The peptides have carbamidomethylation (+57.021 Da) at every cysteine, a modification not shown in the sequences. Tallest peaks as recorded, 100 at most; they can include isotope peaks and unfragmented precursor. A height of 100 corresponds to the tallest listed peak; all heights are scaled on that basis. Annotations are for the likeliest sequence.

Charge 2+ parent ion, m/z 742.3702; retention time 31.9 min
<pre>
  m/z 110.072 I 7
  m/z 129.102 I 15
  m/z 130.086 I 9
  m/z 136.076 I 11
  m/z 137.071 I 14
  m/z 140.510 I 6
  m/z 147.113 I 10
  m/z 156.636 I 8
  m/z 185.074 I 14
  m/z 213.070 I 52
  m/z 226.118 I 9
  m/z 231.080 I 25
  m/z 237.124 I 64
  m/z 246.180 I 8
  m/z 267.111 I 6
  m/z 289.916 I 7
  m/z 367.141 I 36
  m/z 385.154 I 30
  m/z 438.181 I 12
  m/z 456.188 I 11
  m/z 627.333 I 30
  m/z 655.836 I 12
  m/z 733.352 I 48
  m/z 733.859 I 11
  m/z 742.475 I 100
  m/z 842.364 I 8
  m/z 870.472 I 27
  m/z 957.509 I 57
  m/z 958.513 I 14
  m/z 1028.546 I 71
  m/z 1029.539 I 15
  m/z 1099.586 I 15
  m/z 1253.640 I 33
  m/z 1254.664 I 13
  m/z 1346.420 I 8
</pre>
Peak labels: 147.113 [y1 +K]; 870.472 [y8]; 957.509 [y9 +S]; 1028.546 [y10 +A]; 1099.586 [y11 +A]; 1253.640 [y13 +PG]; 627.333 [y13^2]; 655.836 [y14^2 +G]; 231.080 [b2 +(+26)-M(ox)G]; 385.154 [b4 +PG]; 456.188 [b5 +A]; 129.102 [y1-H2O]; 130.086 [y1-NH3]; 213.070 [b2-H2O]; 367.141 [b4-H2O]; 438.181 [b5-H2O]; 733.352 [prec-H2O^2]; 226.118 [int. PGA]; 733.859 [prec-H2O^2 M+1]; 958.513 [y9 M+1]
Assignment: (+26)-M(ox)GPGAASGGERPNLK
Confidence: 0.90
Mods: an acetaldehyde adduct on the N-terminus and oxidation on M1; Monoisotopic mass: 1482.7249 Da; Precursor mass error: +0.6 ppm; Matched intensity: 65%; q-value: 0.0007; Order not fixed by the main ion series: P3-G4, G8-L14

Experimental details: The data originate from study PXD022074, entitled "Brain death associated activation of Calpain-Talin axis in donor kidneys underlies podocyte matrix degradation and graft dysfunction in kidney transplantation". Sample species: Homo sapiens. Experimental condition: run type: fraction series; material: kidney cortex biopsy, pooled; fraction: gel slice 20. Proteins were subjected to digestion with trypsin. Data acquired on Q Exactive HF.